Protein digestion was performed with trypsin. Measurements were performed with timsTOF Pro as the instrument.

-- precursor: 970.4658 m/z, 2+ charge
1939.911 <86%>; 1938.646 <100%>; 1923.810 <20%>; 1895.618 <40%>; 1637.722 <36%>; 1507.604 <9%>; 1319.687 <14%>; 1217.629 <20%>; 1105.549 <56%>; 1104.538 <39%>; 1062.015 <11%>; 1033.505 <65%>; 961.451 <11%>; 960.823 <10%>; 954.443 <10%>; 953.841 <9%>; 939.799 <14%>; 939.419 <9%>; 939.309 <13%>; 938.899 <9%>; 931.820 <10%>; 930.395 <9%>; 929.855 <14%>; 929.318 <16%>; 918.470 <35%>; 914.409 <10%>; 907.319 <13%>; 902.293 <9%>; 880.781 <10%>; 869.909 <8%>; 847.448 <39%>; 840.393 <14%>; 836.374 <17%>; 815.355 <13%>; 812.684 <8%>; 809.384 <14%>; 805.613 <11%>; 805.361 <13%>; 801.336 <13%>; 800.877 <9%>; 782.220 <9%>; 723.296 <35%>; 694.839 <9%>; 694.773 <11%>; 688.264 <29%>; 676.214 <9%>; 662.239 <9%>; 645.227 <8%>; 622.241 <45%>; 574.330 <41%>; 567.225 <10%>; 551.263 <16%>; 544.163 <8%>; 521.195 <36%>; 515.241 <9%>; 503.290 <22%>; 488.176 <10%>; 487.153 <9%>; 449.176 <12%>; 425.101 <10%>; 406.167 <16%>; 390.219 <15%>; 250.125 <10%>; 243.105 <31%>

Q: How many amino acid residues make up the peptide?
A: 17 amino acid residues.

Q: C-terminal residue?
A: R, arginine.

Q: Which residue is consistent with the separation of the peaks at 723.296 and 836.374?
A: Gap: 113.078 | Match: leucine or isoleucine (L/I) | Residue mass: 113.084

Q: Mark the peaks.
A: precursor = 1939.911, y9 = 1033.505, b5 = 622.241, y5 = 574.330, y7 = 847.448, y10 = 1104.538, b4 = 521.195, b15 = 1637.722, b6 = 723.296, y8 = 918.470, b2 = 243.105, y4 = 503.290, y11 = 1217.629, b7 = 836.374, b3 = 406.167, y15-H2O^2 = 840.393, precursor-H2O^2 = 961.451

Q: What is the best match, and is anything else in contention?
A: NQYDTTLADAC[+57.0215]IALSQR [99%]

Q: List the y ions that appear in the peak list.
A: y4, y5, y7, y8, y9, y10 and y11.